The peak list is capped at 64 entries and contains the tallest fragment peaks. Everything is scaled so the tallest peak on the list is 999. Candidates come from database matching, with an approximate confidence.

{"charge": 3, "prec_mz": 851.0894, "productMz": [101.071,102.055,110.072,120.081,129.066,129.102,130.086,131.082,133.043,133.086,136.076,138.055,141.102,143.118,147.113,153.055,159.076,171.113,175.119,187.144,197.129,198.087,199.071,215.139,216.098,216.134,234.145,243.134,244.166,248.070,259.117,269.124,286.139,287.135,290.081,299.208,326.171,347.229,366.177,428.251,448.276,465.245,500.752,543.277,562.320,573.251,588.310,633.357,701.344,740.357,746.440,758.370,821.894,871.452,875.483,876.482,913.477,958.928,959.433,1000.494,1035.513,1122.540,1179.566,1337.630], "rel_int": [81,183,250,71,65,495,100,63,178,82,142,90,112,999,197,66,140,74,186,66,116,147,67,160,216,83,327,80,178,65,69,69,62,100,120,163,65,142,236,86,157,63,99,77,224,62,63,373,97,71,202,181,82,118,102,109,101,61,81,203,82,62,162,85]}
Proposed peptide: [Carbamidomethyl]-IKEDGTGIELTGTGSC[Carbamidomethyl]EIANTLSK
Probability correct: 90%
Close rivals: none in contention
Formula: C105H179N29O42S
Theoretical neutral mass: 2550.2483 Da
Backbone bonds with an ion: 20 of 23
Neutral mass: 2550.246 Da
Residues the ladder does not order: G5-T6, L10-T11, G12-T13
Interpreted peaks: imm(E) = 102.055 | y1-H2O = 129.102 | y1-NH3 = 130.086 | int. GT-CO = 131.082 | imm(C(cam)) = 133.043 | b2-H2O++ = 141.102 | a1 = 143.118 | y1 = 147.113 | int. GT = 159.076 | b1 = 171.113 | int. LT-CO = 187.144 | int. LT-H2O = 197.129 | int. NT-H2O = 198.087 | int. LT = 215.139 | int. NT = 216.098 | y2-H2O = 216.134 | y2 = 234.145 | int. IE = 243.134 | int. SC[Carbamidomethyl] = 248.070 | int. ANT-H2O = 269.124 | int. ANT = 287.135 | int. C[Carbamidomethyl]E = 290.081 | b2 = 299.208 | y3 = 347.229 | b3 = 428.251 | y4 = 448.276 | b9++ = 500.752 | b4 = 543.277 | y5 = 562.320 | y6 = 633.357 | b6 = 701.344 | b7-H2O = 740.357 | y7 = 746.440 | b7 = 758.370 | b8 = 871.452 | y8 = 875.483 | y8 isotope = 876.482 | b9 = 1000.494 | y9 = 1035.513 | y10 = 1122.540 | y11 = 1179.566 | y13 = 1337.630

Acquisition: In terms of species, the sample is from Rattus norvegicus. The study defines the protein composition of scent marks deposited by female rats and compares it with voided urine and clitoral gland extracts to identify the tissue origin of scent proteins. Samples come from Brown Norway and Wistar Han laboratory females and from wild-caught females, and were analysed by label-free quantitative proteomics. Conditions of this sample: method: nanoLC-MS/MS, data-dependent acquisition, label-free. Protease used: trypsin.